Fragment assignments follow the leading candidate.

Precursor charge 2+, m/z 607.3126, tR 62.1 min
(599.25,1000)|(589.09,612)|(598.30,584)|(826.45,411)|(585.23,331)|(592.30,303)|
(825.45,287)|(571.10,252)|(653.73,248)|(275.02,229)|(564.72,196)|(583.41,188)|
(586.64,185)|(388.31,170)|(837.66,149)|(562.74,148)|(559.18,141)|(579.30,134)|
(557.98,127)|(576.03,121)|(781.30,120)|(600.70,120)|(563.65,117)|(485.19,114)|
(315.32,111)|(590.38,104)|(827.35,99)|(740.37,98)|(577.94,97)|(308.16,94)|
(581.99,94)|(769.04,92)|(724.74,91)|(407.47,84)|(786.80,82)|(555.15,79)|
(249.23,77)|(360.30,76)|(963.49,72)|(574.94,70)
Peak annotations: 826.45 = y7, 275.02 = b2 +C[Carbamidomethyl]N, 360.30 = a3, 485.19 = b4 or y4, 827.35 = y7 isotope
Call: C[Carbamidomethyl]NIPIMGFQK[Label:13C(6)] [almost certain, 98%]
Formula: C47[13C]6H86N14O14S2
Monoisotopic mass: 1212.6091 Da
Precursor error: +1.3 ppm
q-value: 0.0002
Protein match: Lysyl oxidase homolog 2 (Loxl2, P58022)
Measured neutral mass: 1212.611 Da

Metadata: The sample analysed here came from Mus musculus. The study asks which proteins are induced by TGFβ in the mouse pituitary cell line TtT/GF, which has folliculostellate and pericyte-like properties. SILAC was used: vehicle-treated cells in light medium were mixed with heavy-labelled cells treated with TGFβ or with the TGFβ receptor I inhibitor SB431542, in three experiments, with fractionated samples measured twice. Sample conditions: strain: TtT/GF; material: cultured cells; silac mix: vehicle (light) and TGFβ (heavy); fraction: fraction 20. The digest was prepared with trypsin. Run on LTQ Orbitrap. The fragment scans are low resolution (about ±0.5 m/z).